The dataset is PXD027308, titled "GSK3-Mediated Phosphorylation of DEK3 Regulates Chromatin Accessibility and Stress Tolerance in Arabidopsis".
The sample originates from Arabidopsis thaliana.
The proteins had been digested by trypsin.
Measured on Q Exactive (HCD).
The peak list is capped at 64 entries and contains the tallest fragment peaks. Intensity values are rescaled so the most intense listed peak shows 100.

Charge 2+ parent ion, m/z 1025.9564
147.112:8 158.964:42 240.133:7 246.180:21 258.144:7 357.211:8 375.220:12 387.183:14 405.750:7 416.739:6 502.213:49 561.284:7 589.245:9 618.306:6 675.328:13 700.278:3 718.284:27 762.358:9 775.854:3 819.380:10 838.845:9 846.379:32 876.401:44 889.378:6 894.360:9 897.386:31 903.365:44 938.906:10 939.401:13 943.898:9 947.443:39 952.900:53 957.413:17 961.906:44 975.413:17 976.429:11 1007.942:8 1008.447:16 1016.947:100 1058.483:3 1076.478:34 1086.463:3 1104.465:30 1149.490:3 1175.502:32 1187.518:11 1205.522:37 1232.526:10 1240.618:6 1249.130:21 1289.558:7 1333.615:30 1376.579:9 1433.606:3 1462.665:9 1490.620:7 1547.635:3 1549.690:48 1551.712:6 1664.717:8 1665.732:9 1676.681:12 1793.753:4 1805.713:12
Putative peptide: KEEDSEKEEAGGSGGGEEVK
Chance of being right: 0.99
Not ruled out: none
Modifications: none
Chemical formula: C81H131N23O39
Monoisotopic mass: 2049.8975 Da
Precursor mass error: +0.4 ppm
Intensity explained: 85%
Backbone bonds with an ion: 19 of 19
Precursor neutral mass: 2049.898 Da
Annotation:
147.112,y(1)+
240.133,b(2)-H2O+
246.180,y(2)+
258.144,b(2)+
357.211,y(3)-H2O+
375.220,y(3)+
387.183,b(3)+
502.213,b(4)+
561.284,y(5)+
589.245,b(5)+
618.306,y(6)+
675.328,y(7)+
700.278,b(6)-H2O+
718.284,b(6)+
762.358,y(8)+
819.380,y(9)+
838.845,b(17)++
846.379,b(7)+
876.401,y(10)+
894.360,b(18)-H2O++
897.386,y(18)++
903.365,b(18)++
943.898,b(19)-H2O++
947.443,y(11)+
952.900,b(19)++
957.413,b(8)-H2O+
961.906,y(19)++
975.413,b(8)+
1016.947,precursor-H2O++
1076.478,y(12)+
1086.463,b(9)-H2O+
1104.465,b(9)+
1175.502,b(10)+
1187.518,y(13)-H2O+
1205.522,y(13)+
1232.526,b(11)+
1333.615,y(14)+
1376.579,b(13)+
1433.606,b(14)+
1462.665,y(15)+
1490.620,b(15)+
1547.635,b(16)+
1549.690,y(16)+
1664.717,y(17)+
1665.732,y(17)+ M+1
1676.681,b(17)+
1793.753,y(18)+
1805.713,b(18)+